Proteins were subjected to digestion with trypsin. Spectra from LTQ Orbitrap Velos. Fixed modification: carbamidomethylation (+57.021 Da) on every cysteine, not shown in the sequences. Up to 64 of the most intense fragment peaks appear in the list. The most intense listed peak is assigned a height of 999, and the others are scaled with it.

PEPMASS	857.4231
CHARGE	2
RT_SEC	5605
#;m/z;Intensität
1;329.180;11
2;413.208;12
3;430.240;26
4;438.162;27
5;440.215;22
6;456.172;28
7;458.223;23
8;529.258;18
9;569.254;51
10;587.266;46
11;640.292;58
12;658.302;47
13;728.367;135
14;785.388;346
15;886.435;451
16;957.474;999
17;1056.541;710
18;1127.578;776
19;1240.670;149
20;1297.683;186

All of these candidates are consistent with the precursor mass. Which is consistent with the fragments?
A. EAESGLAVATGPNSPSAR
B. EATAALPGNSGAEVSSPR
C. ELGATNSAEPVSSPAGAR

Option A: EAESGLAVATGPNSPSAR.

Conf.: 99%
Annotated peaks: 957.47 -> y10, 1127.58 -> y12, 1056.54 -> y11, 886.44 -> y9, 785.39 -> y8, 1297.68 -> y14, 1240.67 -> y13, 728.37 -> y7, 640.29 -> b7-H2O, 569.25 -> b6-H2O, 658.30 -> b7, 587.27 -> b6, 456.17 -> b5-H2O, 430.24 -> y4, 329.18 -> int. SGLA